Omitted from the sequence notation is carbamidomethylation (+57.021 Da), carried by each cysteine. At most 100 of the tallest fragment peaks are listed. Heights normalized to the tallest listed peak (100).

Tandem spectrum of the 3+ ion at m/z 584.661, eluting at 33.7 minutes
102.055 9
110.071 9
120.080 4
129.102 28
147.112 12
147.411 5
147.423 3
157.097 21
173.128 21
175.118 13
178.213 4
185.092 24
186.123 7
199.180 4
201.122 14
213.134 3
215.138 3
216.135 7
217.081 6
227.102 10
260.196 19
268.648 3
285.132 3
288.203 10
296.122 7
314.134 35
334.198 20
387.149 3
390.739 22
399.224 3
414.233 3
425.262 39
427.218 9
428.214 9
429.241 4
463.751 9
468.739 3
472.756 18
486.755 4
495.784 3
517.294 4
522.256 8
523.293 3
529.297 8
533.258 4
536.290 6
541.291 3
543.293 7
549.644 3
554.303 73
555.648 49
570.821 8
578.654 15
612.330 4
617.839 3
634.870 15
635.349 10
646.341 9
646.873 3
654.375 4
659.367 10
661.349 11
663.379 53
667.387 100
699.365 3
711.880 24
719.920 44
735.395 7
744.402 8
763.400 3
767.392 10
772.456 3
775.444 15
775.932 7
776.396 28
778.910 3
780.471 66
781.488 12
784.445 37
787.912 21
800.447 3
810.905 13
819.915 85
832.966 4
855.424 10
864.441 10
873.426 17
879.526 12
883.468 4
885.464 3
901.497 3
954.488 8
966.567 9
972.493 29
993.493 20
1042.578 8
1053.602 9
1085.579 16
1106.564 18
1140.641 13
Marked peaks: {"y1": 175.12, "y2": 288.20, "y3": 425.26, "y3 2+": 213.13, "y4": 554.30, "y5": 667.39, "y5 2+": 334.20, "y6": 780.47, "y6 2+": 390.74, "y8": 966.57, "y9": 1053.60, "y10": 1140.64, "y10 2+": 570.82, "y11 2+": 634.87, "y12 2+": 663.38, "y13 2+": 719.92, "y14 2+": 784.45, "y14 3+": 523.29, "y15 2+": 832.97, "y15 3+": 555.65, "b2": 185.09, "b3": 314.13, "b4": 427.22, "b6": 612.33, "b7": 699.37, "b9": 873.43, "b10": 972.49, "b10 2+": 486.76, "b11": 1085.58, "b11 2+": 543.29, "y4-H2O": 536.29, "y4-H2O 2+": 268.65, "y12-H2O 2+": 654.38, "y14-H2O 2+": 775.44, "y14-NH3 2+": 775.93, "b3-H2O": 296.12, "b9-H2O": 855.42, "b9-H2O 2+": 428.21, "b10-H2O": 954.49, "a2": 157.10, "a4": 399.22, "p-H2O 3+": 578.65, "internal GK": 186.12, "internal KS": 216.14, "internal PE": 227.10, "Imm-E": 102.06, "Imm-H": 110.07, "y6 isotope": 781.49}
Best hit: SPELGKSSSVLLEHLR
Chance of being right: 0.99
Other possibilities: n/a
Chemical formula: C76H130N22O25; Bond coverage: 15 of 15; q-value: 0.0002; Observed mass: 1750.961 Da; Stretches of unproven order: none

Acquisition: The sample: run type: standard; material: synthetic tryptic peptide pool. The peptide ions were fragmented by HCD; the mass spectrometer was Orbitrap Fusion ETD. Material: synthetic peptides.